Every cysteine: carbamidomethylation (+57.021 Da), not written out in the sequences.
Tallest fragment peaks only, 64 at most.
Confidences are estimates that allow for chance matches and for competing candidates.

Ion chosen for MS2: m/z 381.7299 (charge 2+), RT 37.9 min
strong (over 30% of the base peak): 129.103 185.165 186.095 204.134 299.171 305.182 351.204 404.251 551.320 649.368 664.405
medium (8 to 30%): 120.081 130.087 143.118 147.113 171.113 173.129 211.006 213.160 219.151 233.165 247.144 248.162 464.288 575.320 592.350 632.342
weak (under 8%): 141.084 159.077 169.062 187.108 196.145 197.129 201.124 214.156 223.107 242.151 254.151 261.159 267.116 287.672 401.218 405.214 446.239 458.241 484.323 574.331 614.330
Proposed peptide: LGQIFGK (almost certain)
Mods: none
Molecular formula: C36H59N9O9
Monoisotopic mass: 761.4436 Da
Precursor mass error: +2.2 ppm
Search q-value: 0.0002
From protein: Iron compound ABC transporter, periplasmic iron (BruAb2_0553, Q578G4)
Protein positions: 155-161
Species: Brucella abortus
Neutral mass: 761.445 Da
Order taken from the database: none
Assignments:
immonium F	120.081
y1-H2O	129.103
y1-NH3	130.087
a2	143.118
y1	147.113
b2	171.113
y2-NH3	187.108
y2	204.134
int QI-CO	214.156
int IF-CO	233.165
int QI	242.151
int IF	261.159
b3	299.171
y3	351.204
int GQIF	446.239
y4	464.288
y5-NH3	575.320
y5	592.350
y6-NH3	632.342
y6	649.368

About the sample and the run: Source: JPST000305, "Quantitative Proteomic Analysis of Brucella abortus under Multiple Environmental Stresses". In terms of species, the sample is from Brucella abortus. Proteins were cut into peptides with trypsin. Spectra were acquired on Q Exactive.